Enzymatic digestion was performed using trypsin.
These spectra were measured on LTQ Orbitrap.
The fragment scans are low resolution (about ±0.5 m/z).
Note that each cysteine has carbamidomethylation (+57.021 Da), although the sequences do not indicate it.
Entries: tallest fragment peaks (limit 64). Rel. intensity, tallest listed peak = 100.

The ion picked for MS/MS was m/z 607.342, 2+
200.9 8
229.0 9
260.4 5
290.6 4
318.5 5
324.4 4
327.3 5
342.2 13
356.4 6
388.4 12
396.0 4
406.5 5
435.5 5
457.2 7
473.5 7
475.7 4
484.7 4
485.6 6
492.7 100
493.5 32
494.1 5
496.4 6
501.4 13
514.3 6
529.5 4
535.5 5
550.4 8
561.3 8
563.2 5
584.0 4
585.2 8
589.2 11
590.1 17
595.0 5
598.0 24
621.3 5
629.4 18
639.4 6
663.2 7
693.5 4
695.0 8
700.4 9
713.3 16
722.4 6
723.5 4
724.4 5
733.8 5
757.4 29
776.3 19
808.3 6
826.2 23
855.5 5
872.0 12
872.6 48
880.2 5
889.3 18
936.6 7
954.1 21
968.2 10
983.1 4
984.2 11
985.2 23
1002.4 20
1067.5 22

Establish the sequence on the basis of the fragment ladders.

With m/z 607.342 and charge 2+, the precursor has a neutral mass of 1212.669 Da.

Series: y; read from: C-terminus; start: water plus a proton (19.018):
y? 501.4: +482.4 = an unread stretch
y? 629.4: +128.0 = K/Q
y? 700.4: +71.0 = A
y? 757.4: +57.0 = G
y? 872.6: +115.2 = D
y? 985.2: +112.6 = L/I
Between the last y ion and the whole peptide (MH+): 228.5 = tentatively D + L/I, or E + V, or M + P, or N + N, order unknown

Beginning at a proton (1.007), read the b ions from the N-terminus:
b2 229.0: +228.0 = tentatively D + L/I, or E + V, or M + P, or N + N, order unknown
b3 342.2: +113.2 = L/I
b4 457.2: +115.0 = D
b5 514.3: +57.1 = G
b6 585.2: +70.9 = A
b7 713.3: +128.1 = K/Q
b8 826.2: +112.9 = L/I
b10 1067.5: +241.3 = tentatively K/Q + L/I, order unknown
What is left from the last b ion to MH+ less water: 128.2 = K/Q

That gives [228.0 Da]LDGA(K/Q)L[241.3 Da](K/Q); these steps do not settle the rest. I and L are not distinguished.

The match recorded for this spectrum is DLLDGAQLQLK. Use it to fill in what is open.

DL accounts for the 228.0 gap (calc. 228.111).
QL accounts for the 241.3 gap (calc. 241.143).
Its calculated mass is 1212.671 Da, and the precursor gives 1212.669.

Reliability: near certain
Assignments: y8+ (872.6), y7+ (757.4), y9+ (985.2), b8+ (826.2), b10+ (1067.5), y5+ (629.4), b7+ (713.3), y4+ (501.4), b3+ (342.2), y6+ (700.4), b2+ (229.0), b6+ (585.2), a2+ (200.9), b4+ (457.2), b5+ (514.3), b8-H2O+ (808.3)